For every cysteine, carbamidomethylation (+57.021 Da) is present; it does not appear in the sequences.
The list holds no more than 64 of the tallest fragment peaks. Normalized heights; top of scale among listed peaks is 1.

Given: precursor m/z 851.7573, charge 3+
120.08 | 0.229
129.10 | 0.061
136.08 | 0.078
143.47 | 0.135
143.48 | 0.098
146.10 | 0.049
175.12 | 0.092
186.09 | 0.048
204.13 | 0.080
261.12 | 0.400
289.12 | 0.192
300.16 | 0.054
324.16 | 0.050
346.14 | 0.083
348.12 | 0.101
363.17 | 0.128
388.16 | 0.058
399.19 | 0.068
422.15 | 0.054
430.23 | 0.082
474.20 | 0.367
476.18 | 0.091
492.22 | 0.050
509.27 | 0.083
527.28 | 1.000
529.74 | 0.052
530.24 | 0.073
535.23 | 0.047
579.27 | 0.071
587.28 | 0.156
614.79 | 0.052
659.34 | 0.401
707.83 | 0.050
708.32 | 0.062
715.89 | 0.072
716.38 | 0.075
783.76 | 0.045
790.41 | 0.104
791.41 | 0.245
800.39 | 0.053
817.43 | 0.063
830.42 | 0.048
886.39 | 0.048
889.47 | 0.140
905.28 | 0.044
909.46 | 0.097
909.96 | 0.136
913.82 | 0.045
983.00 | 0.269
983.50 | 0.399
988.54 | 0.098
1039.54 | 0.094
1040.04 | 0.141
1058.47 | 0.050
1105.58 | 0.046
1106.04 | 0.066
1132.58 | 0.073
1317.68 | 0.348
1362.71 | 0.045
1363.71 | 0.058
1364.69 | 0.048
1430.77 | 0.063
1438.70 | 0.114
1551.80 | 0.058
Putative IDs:
  [Formyl]-DFGQIFNCLLPDAHASLVPPEGK (very low)
Peak assignments: 120.08: imm F, 129.10: y1-H2O, 204.13: y2, 324.16: int PPE, 348.12: b3, 388.16: int NCL, 422.15: int FNC, 430.23: y4, 476.18: b4, 492.22: int PDAHA, 509.27: y5-H2O, 527.28: y5, 535.23: int IFNC, 659.34: y13++, 715.89: y14++, 716.38: y14++ 13C, 909.46: y17++, 909.96: y17++ 13C, 983.00: y18++, 983.50: y18++ 13C, 1039.54: y19++, 1040.04: y19++ 13C, 1317.68: y13, 1430.77: y14

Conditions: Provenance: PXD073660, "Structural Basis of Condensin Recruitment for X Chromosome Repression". Sample source (organism): Caenorhabditis elegans. Recombinant proteins cross-linked with 0.5 mM BS3, cross-linked bands excised from SDS-PAGE, in-gel trypsin digest; Vanquish Neo with 50 cm µPAC Neo column, 60 min gradient; Orbitrap Ascend DDA, stepped HCD. Sample conditions: treatment: BS3 cross-linking; dose: 0.5 mM BS3; extract: in-gel trypsin digest of cross-linked bands. Proteins were subjected to digestion with trypsin. Which instrument? Orbitrap Ascend.